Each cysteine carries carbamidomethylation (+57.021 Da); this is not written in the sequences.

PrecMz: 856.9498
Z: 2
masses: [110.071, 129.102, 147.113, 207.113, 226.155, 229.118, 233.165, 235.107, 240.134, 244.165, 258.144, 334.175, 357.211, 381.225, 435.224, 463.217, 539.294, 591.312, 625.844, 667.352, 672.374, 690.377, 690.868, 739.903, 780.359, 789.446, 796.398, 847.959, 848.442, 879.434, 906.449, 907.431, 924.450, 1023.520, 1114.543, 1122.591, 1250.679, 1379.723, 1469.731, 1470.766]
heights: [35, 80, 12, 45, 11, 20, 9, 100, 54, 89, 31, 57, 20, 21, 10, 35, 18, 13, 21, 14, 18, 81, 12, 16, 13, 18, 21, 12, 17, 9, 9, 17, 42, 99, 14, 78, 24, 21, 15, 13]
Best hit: SFVEKVVQEQGTHPK
ID confidence: high, 99%
Modified residues: none
Elemental formula: C76H121N21O24
Theoretical neutral mass: 1711.8893 Da
Mass error: -2.5 ppm
Cleavages seen: 12 of 14
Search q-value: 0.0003
From protein: Myosin-9 (Myh9, Q8VDD5)
Organism: Mus musculus
Precursor neutral mass: 1711.885 Da
Order taken from the database: S1-F2, G11-T12
Peak annotations:
110.071 → Imm-H
129.102 → y_1-H2O
147.113 → y_1
207.113 → a_2
226.155 → y_2-H2O
229.118 → internal-VE
235.107 → b_2
240.134 → internal-EK-H2O
244.165 → y_2
258.144 → internal-EK
334.175 → b_3
357.211 → internal-VEK
381.225 → y_3
435.224 → a_4
463.217 → b_4
539.294 → y_5
591.312 → b_5
625.844 → y_11²⁺
667.352 → y_6
672.374 → b_6-H2O
690.377 → b_6
739.903 → y_13²⁺
789.446 → b_7
796.398 → y_7
848.442 → parent-NH3²⁺
906.449 → y_8-H2O
907.431 → y_8-NH3
924.450 → y_8
1023.520 → y_9
1122.591 → y_10
1250.679 → y_11
1379.723 → y_12
1469.731 → b_13

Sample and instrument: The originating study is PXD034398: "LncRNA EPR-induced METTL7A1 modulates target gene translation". Sample organism: Mus musculus. Cleaved with trypsin. The experiment used Q Exactive as its mass spectrometer.